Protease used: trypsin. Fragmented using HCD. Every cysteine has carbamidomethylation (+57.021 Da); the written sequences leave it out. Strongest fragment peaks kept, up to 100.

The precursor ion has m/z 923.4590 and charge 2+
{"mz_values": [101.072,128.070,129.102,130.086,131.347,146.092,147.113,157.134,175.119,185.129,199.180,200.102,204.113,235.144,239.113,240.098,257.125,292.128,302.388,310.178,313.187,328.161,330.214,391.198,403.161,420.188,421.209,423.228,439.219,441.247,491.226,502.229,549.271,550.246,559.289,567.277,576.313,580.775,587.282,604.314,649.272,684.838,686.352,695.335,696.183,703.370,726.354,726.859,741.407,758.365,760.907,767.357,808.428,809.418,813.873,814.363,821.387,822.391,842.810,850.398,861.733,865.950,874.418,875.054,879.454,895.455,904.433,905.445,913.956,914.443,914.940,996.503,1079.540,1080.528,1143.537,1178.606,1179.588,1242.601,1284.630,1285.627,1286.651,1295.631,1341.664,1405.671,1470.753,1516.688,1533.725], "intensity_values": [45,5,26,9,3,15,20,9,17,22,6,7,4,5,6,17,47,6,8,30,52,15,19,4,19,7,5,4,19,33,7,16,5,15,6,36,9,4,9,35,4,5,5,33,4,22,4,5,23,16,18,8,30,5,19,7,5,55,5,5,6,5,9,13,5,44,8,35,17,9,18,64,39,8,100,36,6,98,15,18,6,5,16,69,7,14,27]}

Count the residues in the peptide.
It contains 15 residues.

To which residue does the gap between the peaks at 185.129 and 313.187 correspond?
That is a gap of 128.058, so it matches glutamine (Q) (residue mass 128.059).

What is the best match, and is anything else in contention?
LAQQYVM(ox)TSLQQEYK [near certain]

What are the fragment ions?
147.113 → y1
310.178 → y2
439.219 → y3
567.277 → y4
695.335 → y5
808.428 → y6
895.455 → y7
996.503 → y8
1143.537 → y9
1242.601 → y10
1405.671 → y11
1533.725 → y12
767.357 → y12²⁺
185.129 → b2
313.187 → b3
441.247 → b4
604.314 → b5
703.370 → b6
129.102 → y1-H2O
130.086 → y1-NH3
421.209 → y3-H2O
549.271 → y4-H2O
550.246 → y4-NH3
1079.540 → y9-CH4SO
1178.606 → y10-CH4SO
1341.664 → y11-CH4SO
1516.688 → y12-NH3
758.365 → y12-H2O²⁺
822.391 → y13-H2O²⁺
423.228 → b4-H2O
587.282 → b5-NH3
686.352 → b6-NH3
157.134 → a2
576.313 → a5
914.443 → precursor-H2O²⁺
914.940 → precursor-NH3²⁺
200.102 → internal AQ
257.125 → internal QQ
292.128 → internal QY
328.161 → internal AQQ
391.198 → internal QYV
420.188 → internal QQY
491.226 → internal AQQY
101.072 → imm Q